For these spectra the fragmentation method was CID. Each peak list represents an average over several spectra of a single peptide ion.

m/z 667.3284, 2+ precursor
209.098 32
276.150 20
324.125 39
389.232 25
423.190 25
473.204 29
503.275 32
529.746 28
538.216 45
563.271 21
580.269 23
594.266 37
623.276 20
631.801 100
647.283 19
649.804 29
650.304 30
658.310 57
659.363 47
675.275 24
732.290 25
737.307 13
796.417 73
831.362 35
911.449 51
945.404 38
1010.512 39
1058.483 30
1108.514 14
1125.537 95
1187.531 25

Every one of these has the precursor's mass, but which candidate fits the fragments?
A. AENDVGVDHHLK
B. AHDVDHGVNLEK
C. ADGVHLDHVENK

Answer: B

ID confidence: 99%
Interpreted peaks:
- 209.098: b2
- 276.150: y2
- 324.125: b3
- 389.232: y3
- 423.190: b4
- 473.204: b9^2+
- 503.275: y4
- 529.746: b10^2+
- 538.216: b5
- 563.271: y10^2+
- 594.266: b11^2+
- 631.801: y11^2+
- 647.283: a6
- 658.310: parent-H2O^2+
- 659.363: y6
- 675.275: b6
- 732.290: b7
- 796.417: y7
- 831.362: b8
- 911.449: y8
- 945.404: b9
- 1010.512: y9
- 1058.483: b10
- 1108.514: y10-NH3
- 1125.537: y10
- 1187.531: b11